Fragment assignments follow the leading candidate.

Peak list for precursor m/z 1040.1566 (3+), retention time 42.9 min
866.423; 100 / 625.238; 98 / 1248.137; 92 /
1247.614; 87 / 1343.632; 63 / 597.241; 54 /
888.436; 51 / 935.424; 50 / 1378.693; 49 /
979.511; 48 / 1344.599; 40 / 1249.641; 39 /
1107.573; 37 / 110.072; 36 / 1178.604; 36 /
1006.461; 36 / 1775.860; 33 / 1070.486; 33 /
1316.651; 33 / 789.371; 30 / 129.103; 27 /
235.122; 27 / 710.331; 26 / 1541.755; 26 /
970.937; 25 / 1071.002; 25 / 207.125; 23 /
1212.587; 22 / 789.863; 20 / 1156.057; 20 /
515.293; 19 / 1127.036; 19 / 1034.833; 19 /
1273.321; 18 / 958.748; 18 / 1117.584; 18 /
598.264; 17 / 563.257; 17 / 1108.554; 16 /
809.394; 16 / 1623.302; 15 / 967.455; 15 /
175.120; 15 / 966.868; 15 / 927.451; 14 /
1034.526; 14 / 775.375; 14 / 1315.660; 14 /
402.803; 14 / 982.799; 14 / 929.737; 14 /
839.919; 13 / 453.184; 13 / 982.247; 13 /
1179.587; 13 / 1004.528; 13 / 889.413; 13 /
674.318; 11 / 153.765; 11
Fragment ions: y1 +R = 175.120, y5 = 563.257, y6 +F = 710.331, y7 +V = 809.394, y8 +G = 866.423, y9 +I = 979.511, y10 +Q = 1107.573, y11 +A = 1178.604, y12 +A = 1249.641, y13 +E = 1378.693, y14 +Y = 1541.755, y15^2 +H = 839.919, y16 +P = 1775.860, y16^2 = 888.436, y20^2 = 1117.584, y22^2 +PY = 1247.614, b5 = 625.238, b10 = 1212.587, b11 +M = 1343.632, b13^2 +PH = 789.371, b15^2 +YE = 935.424, b16^2 +A = 970.937, b17^2 +A = 1006.461, b18^2 +Q = 1070.486, b19^2 +I = 1127.036, y20-H2O^2 = 1108.554, internal HP-CO = 207.125, internal HP = 235.122, internal PHYEA = 598.264, imm(H) = 110.072
Assignment: GDWEHPYLTLMPHYEAAQIGVFGEMAR
Reliability: 99%
Molecular formula: C142H204N36O40S2; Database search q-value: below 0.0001; Precursor neutral mass: 3117.448 Da; Stretches of unproven order: G1-H5, P6-Y7, L8-L10, G23-A26

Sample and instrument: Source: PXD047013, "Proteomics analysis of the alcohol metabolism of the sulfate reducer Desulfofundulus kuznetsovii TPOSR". The sample was prepared from Desulfofundulus sp. TPOSR. Sample conditions: strain: TPOSR (DSM 110707); genome: GCF_011393055.1; material: cells; treatment: lactate (20 mM) as electron donor; time: mid-exponential phase. The digesting enzyme was trypsin. Spectra from Orbitrap Exploris 480, fragmentation method HCD.